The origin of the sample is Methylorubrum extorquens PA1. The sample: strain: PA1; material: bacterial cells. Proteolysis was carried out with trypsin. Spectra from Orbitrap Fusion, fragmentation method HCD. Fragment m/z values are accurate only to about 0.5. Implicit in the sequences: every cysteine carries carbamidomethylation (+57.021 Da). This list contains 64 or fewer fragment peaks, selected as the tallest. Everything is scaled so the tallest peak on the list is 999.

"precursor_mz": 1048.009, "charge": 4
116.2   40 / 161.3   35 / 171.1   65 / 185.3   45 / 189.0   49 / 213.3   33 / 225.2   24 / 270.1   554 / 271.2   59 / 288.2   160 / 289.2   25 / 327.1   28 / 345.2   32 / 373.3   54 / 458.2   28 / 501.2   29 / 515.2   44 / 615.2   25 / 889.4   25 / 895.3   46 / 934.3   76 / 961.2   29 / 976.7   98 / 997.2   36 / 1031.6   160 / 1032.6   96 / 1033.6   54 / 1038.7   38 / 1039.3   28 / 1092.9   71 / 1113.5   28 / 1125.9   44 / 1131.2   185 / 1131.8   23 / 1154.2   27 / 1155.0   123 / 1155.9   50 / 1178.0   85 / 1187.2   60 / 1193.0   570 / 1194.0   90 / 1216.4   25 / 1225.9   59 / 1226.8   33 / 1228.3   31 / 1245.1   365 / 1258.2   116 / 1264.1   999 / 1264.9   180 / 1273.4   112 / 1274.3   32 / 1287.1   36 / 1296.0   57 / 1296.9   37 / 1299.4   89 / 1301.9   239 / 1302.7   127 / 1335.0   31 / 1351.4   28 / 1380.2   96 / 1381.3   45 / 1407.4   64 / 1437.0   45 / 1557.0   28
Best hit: STVIGGVNADYSVLTDKDEAGNRQTHWQDPWLFAQNR, 0.98
Modifications: none
Cleavages seen: 13 of 36
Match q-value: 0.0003
Organism: Methylorubrum extorquens
Neutral mass: 4188.007 Da
Order taken from the database: S1-T2, D10-Y11, S12-L14, T15-D16, K17-D18, E19-D29, P30-R37
Peaks accounted for:
116.2   40 "n/a" / 161.3   35 "a2" / 171.1   65 "b2-H2O" / 185.3   45 "n/a" / 189.0   49 "b2" / 213.3   33 "n/a" / 225.2   24 "n/a" / 270.1   554 "b3-H2O" / 271.2   59 "n/a" / 288.2   160 "b3" / 289.2   25 "n/a" / 327.1   28 "n/a" / 345.2   32 "n/a" / 373.3   54 "a4" / 458.2   28 "b5" / 501.2   29 "n/a" / 515.2   44 "b6" / 615.2   25 "n/a" / 889.4   25 "n/a" / 895.3   46 "n/a" / 934.3   76 "n/a" / 961.2   29 "n/a" / 976.7   98 "n/a" / 997.2   36 "n/a" / 1031.6   160 "y8" / 1032.6   96 "y8 iso1" / 1033.6   54 "n/a" / 1038.7   38 "n/a" / 1039.3   28 "n/a" / 1092.9   71 "n/a" / 1113.5   28 "n/a" / 1125.9   44 "n/a" / 1131.2   185 "y28+++" / 1131.8   23 "n/a" / 1154.2   27 "n/a" / 1155.0   123 "y29+++" / 1155.9   50 "n/a" / 1178.0   85 "y19++" / 1187.2   60 "n/a" / 1193.0   570 "y30+++" / 1194.0   90 "n/a" / 1216.4   25 "n/a" / 1225.9   59 "n/a" / 1226.8   33 "n/a" / 1228.3   31 "n/a" / 1245.1   365 "y32+++" / 1258.2   116 "n/a" / 1264.1   999 "y33+++" / 1264.9   180 "n/a" / 1273.4   112 "n/a" / 1274.3   32 "n/a" / 1287.1   36 "n/a" / 1296.0   57 "n/a" / 1296.9   37 "n/a" / 1299.4   89 "y21++" / 1301.9   239 "n/a" / 1302.7   127 "n/a" / 1335.0   31 "n/a" / 1351.4   28 "n/a" / 1380.2   96 "n/a" / 1381.3   45 "n/a" / 1407.4   64 "y23++" / 1437.0   45 "n/a" / 1557.0   28 "y26++"